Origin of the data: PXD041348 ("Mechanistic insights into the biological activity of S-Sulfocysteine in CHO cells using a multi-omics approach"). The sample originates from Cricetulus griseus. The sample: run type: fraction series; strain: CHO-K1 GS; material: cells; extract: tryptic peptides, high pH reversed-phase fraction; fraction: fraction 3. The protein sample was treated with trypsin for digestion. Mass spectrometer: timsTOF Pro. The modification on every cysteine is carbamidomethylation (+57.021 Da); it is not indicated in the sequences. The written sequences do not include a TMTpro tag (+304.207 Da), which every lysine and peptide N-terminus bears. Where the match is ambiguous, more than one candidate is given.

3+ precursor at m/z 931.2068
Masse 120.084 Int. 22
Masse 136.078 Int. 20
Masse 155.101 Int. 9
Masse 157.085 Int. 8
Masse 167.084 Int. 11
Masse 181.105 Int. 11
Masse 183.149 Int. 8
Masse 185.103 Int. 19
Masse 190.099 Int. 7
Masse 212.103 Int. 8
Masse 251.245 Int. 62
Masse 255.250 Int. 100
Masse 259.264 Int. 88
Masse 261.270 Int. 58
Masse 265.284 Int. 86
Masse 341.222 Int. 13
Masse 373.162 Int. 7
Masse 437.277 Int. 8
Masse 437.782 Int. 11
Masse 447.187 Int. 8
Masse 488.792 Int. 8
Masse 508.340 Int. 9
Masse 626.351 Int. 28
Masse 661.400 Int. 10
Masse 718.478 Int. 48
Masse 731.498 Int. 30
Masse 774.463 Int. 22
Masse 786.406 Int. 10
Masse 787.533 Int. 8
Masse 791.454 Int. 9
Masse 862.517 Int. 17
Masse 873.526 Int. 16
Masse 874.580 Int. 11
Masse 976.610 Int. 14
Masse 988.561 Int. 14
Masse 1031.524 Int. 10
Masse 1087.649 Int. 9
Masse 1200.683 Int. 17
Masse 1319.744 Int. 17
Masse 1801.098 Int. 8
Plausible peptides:
* DAVALVDVIAPSDFVLGSPIGK, more likely than not
Ions assigned: {"718.478": "y4", "774.463": "b5", "1319.744": "y10-NH3", "862.517": "y6", "873.526": "b6", "988.561": "b7", "508.340": "y2", "1087.649": "b8"}